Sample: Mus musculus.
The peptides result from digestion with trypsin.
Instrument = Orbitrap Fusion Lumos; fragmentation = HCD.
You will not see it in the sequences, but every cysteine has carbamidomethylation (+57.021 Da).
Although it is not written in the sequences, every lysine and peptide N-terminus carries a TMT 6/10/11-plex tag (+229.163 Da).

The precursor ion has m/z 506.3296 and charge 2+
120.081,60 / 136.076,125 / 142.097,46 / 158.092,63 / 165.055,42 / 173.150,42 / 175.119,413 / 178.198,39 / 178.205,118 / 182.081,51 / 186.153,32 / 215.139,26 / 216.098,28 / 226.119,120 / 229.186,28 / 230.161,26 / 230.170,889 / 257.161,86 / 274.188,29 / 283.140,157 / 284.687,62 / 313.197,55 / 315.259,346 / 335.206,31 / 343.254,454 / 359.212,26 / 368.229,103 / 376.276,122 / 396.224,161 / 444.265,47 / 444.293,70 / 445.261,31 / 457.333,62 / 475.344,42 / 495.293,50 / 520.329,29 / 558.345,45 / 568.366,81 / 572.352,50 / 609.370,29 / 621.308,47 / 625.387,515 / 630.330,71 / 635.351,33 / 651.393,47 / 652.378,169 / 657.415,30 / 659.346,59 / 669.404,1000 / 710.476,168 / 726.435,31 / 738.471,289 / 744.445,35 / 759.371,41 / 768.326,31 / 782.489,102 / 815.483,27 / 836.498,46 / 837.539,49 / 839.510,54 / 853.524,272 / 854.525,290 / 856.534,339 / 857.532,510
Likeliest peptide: LPQGLVR
Est. probability: 95%
Calculated mass: 1010.6440 Da
Precursor error: +0.7 ppm
Bond coverage: 6 of 6
Neutral mass: 1010.645 Da
Order not fixed by the main ion series: none
Assignments:
- 669.404: y6
- 230.170: intact tag
- 625.387: b4
- 343.254: b1
- 175.119: y1
- 315.259: a1
- 738.471: b5
- 652.378: y6-NH3
- 710.476: a5
- 396.224: PQGL internal
- 283.140: PQG internal
- 226.119: PQ internal
- 257.161: y2-NH3
- 568.366: b3
- 444.293: y4
- 158.092: y1-NH3
- 572.352: y5
- 495.293: PQGLV internal
- 837.539: b6
- 335.206: y6(2+)
- 274.188: y2